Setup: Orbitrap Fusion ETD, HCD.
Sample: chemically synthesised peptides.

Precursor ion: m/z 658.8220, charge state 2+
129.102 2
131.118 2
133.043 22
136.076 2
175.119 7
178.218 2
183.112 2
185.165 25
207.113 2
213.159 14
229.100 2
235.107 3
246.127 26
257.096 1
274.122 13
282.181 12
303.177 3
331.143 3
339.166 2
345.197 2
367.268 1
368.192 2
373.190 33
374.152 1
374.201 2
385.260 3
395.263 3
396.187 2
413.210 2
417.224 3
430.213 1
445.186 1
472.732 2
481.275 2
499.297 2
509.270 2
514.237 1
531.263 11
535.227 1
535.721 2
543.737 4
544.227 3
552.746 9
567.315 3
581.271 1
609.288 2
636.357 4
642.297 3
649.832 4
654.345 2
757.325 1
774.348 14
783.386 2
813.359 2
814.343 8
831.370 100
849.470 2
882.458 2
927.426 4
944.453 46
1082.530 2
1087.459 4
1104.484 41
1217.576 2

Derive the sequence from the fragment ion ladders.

The precursor's neutral mass is 1315.629 Da, given m/z 658.8220 and charge 2+.

y ladder from the C-terminus, baseline water + proton = 19.018:
y1 175.119: +156.101 = R
y2 303.177: +128.058 = Q
y3 417.224: +114.047 = N
y4 531.263: +114.039 = N
y6 774.348: +243.085 = a gap that may be D + Q, or E + N, or G + W (this step gives no order)
y7 831.370: +57.022 = G
y8 944.453: +113.083 = L/I
y9 1104.484: +160.031 = C(+57.02)
y10 1217.576: +113.092 = L/I
Beyond the last y ion, up to the whole peptide (MH+): 99.06 = V

Series: b; read from: N-terminus; start: a proton (1.007):
b2 213.159: +212.152 = a gap that may be L/I + V (this step gives no order)
b3 373.190: +160.031 = C(+57.02)

That gives VLC(cam)LG(243.085 Da)NNQR; these steps do not settle the rest. Read L as L or I.

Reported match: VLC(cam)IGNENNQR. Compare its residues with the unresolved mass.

NE accounts for the 243.085 gap (calc. 243.086).
Total: 1315.630 Da calculated, 1315.629 Da from the precursor.

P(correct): 0.99
Annotated peaks: 175.12 is y1+ | 303.18 is y2+ | 417.22 is y3+ | 531.26 is y4+ | 774.35 is y6+ | 831.37 is y7+ | 944.45 is y8+ | 472.73 is y8++ | 1104.48 is y9+ | 552.75 is y9++ | 1217.58 is y10+ | 609.29 is y10++ | 213.16 is b2+ | 373.19 is b3+ | 514.24 is y4-NH3+ | 642.30 is y5-H2O+ | 757.33 is y6-NH3+ | 813.36 is y7-H2O+ | 814.34 is y7-NH3+ | 927.43 is y8-NH3+ | 1087.46 is y9-NH3+ | 543.74 is y9-H2O++ | 544.23 is y9-NH3++ | 185.17 is a2+ | 345.20 is a3+ | 246.13 is internal LC(cam)-CO | 274.12 is internal LC(cam) | 331.14 is internal C(cam)IG | 445.19 is internal C(cam)IGN | 133.04 is immonium C(cam)